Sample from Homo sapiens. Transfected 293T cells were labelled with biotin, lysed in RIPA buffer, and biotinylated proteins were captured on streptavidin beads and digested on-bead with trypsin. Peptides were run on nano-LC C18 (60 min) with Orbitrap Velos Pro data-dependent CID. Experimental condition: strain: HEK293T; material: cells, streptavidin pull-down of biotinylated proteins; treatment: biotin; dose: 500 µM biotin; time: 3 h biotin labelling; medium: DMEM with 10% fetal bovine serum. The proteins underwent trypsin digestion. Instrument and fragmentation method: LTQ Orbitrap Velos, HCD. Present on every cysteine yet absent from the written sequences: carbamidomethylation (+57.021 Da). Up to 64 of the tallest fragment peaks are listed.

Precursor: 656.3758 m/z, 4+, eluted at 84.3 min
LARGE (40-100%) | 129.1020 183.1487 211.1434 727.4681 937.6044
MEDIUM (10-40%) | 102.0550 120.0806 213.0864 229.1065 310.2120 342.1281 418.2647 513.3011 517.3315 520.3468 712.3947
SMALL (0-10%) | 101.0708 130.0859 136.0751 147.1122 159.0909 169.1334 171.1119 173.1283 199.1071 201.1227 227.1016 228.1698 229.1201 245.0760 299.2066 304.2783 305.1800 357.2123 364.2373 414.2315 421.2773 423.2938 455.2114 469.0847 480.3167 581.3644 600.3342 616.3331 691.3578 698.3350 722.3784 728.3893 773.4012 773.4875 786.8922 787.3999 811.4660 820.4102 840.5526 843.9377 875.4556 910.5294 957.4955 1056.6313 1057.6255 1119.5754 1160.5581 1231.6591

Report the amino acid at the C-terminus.
K (lysine).

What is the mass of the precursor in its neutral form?
The calculation (m/z − 1.00728) × 4 returns 2621.474 Da.

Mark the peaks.
mz,ion
147.1122,y1 +K
305.1800,y3 +GT
418.2647,y4 +I
517.3315,y5 +V
727.4681,y7 +PL
364.2373,y7(2+)
840.5526,y8 +L
937.6044,y9 +P
228.1698,b2 +KV
299.2066,b3 +A
414.2315,b4 +D
513.3011,b5 +V
600.3342,b6 +S
728.3893,b7 +Q
875.4556,b8 +F
1231.6591,b11 +KDL
616.3331,b11(2+)
722.3784,b13(2+) +PD
786.8922,b14(2+) +E
129.1020,y1-H2O
130.0859,y1-NH3
201.1227,y4-NH3(2+)
581.3644,y11-H2O(2+)
211.1434,b2-NH3
199.1071,b4-NH3(2+)
171.1119,int VA
213.0864,int PD
245.0760,int DE
310.2120,int PLV
342.1281,int PDE
357.2123,int KDL
421.2773,int IPLP
423.2938,int LPLV
455.2114,int LPDE
480.3167,int PLVIG
520.3468,int PLPLV
101.0708,imm(Q)
102.0550,imm(E)
120.0806,imm(F)
787.3999,b14(2+) isotope

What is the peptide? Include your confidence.
KVADVSQFKDLPDEIPLPLVIGTK (0.99)

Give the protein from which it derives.
Protein lin-9 homolog (LIN9, Q5TKA1), residues 202 to 225.

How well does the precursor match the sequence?
A theoretical m/z of 656.3743 puts the error at +2.3 ppm.

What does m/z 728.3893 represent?
The peak at m/z 728.3893 belongs to b7, i.e. the first 7 residues (KVADVSQ), charge 1+.

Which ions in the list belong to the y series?
y1, y3, y4, y5, y7, y8 and y9.